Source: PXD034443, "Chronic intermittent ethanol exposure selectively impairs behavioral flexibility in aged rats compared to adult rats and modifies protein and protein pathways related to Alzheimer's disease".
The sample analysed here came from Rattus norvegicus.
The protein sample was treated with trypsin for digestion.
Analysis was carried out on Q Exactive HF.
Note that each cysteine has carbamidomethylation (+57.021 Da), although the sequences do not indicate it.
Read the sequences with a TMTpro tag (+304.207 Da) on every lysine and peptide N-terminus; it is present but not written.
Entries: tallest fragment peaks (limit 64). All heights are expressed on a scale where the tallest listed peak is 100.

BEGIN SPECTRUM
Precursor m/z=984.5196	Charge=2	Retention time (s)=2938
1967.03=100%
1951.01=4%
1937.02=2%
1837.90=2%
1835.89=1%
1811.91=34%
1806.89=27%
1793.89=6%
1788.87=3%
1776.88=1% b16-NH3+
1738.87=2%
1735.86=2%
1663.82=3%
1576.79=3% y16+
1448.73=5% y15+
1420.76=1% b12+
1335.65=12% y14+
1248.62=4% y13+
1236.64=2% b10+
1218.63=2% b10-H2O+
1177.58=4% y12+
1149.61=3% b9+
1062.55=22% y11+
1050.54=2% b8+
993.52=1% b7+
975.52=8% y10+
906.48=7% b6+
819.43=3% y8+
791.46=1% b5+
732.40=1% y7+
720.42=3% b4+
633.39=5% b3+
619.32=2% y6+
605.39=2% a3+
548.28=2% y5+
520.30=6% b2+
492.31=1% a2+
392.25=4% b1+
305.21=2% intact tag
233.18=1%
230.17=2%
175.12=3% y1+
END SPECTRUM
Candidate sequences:
1. SQISADSGVSLASASQR [near certain]
Mods: only the fixed ones | Formula: C74[13C]7H139N23[15N]2O31 | Protein match: MAP kinase-activating death domain protein (Madd, O08873)